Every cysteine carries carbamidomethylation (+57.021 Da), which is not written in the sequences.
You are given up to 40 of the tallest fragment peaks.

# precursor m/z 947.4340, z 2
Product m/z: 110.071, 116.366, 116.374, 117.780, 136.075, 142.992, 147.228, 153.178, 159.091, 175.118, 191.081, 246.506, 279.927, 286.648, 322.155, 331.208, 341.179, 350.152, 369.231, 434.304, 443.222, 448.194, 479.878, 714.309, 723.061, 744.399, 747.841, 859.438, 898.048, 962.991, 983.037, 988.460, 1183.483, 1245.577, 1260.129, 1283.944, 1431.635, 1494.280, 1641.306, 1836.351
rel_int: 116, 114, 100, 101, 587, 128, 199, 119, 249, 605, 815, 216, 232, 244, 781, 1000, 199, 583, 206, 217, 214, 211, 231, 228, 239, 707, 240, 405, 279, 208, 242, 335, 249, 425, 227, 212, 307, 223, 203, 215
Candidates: {"YWLGEEQEDAVQDGVR": "99%"}
Precursor mass error: -0.3 ppm | Share of listed intensity explained: 48% | Cleavages seen: 8 of 15 | Precursor neutral mass: 1892.853 Da
Fragment annotation: 136.08 (Imm-Y), 159.09 (Imm-W), 175.12 (y1), 322.16 (a2), 331.21 (y3), 350.15 (b2), 744.40 (y7), 859.44 (y8), 988.46 (y9), 1245.58 (y11), 1431.64 (y13)

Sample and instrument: Conditions of this sample: run type: standard. The experiment used HCD for fragmentation. The peptides are synthetic standards.